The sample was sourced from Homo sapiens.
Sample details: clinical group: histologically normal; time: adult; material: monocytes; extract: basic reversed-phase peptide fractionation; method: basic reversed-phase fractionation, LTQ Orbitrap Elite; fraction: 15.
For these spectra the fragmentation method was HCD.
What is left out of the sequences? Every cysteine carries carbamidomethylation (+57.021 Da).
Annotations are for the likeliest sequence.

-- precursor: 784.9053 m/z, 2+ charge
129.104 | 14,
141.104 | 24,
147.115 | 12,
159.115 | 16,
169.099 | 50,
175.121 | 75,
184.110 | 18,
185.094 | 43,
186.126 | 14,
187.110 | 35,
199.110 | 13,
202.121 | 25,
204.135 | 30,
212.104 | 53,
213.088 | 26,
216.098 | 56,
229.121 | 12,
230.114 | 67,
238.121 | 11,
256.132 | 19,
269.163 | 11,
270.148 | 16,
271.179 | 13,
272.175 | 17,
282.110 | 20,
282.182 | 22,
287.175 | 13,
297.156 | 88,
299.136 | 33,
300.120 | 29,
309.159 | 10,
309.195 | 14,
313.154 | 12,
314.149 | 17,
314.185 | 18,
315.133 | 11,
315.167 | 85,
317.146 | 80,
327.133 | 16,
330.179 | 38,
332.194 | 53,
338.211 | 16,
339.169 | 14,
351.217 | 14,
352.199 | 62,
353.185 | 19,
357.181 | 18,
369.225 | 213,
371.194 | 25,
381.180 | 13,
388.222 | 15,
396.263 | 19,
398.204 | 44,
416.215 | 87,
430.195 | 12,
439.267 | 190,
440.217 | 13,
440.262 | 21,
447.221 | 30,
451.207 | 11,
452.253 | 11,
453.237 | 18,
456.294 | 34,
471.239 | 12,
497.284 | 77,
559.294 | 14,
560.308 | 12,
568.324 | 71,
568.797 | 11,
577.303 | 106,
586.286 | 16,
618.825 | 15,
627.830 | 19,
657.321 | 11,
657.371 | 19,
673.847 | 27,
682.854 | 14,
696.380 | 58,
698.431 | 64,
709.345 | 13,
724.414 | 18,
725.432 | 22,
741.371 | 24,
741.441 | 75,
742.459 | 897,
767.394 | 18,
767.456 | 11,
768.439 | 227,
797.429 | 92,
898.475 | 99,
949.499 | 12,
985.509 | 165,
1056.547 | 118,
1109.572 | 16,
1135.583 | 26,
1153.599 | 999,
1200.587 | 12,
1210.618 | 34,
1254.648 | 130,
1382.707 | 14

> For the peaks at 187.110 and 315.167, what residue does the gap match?
A difference of 128.057 is observed; it matches glutamine (Q), residue mass 128.059.

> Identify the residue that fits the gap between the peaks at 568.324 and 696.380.
The residue mass of glutamine (Q) is 128.059, which matches the gap of 128.056.

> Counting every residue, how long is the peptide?
16 residues in total.

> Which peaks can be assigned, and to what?
175.121 -> y(1) | 272.175 -> y(2) | 369.225 -> y(3) | 440.262 -> y(4) | 497.284 -> y(5) | 568.324 -> y(6) | 696.380 -> y(7) | 797.429 -> y(8) | 898.475 -> y(9) | 985.509 -> y(10) | 1056.547 -> y(11) | 1153.599 -> y(12) | 577.303 -> y(12)(2+) | 1254.648 -> y(13) | 627.830 -> y(13)(2+) | 1382.707 -> y(14) | 187.110 -> b(2) | 315.167 -> b(3) | 416.215 -> b(4) | 1200.587 -> b(13) | 351.217 -> y(3)-H2O | 352.199 -> y(3)-NH3 | 1135.583 -> y(12)-H2O | 618.825 -> y(13)-H2O(2+) | 682.854 -> y(14)-H2O(2+) | 169.099 -> b(2)-H2O | 297.156 -> b(3)-H2O | 398.204 -> b(4)-H2O | 159.115 -> a(2) | 287.175 -> a(3) | 388.222 -> a(4) | 199.110 -> internal TP | 202.121 -> internal QT-CO | 212.104 -> internal QT-H2O | 216.098 -> internal SQ | 230.114 -> internal QT | 238.121 -> internal PAS-H2O | 256.132 -> internal PAS | 270.148 -> internal TPA | 299.136 -> internal SQT-H2O | 317.146 -> internal SQT | 357.181 -> internal TPAS | 586.286 -> internal PASTTQ

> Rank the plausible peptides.
1. VSQTPASTTQAGAPPR (confidence 0.99)

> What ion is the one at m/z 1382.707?
The ion y(14) gives the peak at m/z 1382.707; it corresponds to the last 14 residues (QTPASTTQAGAPPR), charge 1+.

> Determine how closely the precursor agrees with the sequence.
Theoretical m/z = 784.9050, thus error = +0.4 ppm.

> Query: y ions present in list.
y1, y2, y3, y4, y5, y6, y7, y8, y9, y10, y11, y12, y13 and y14.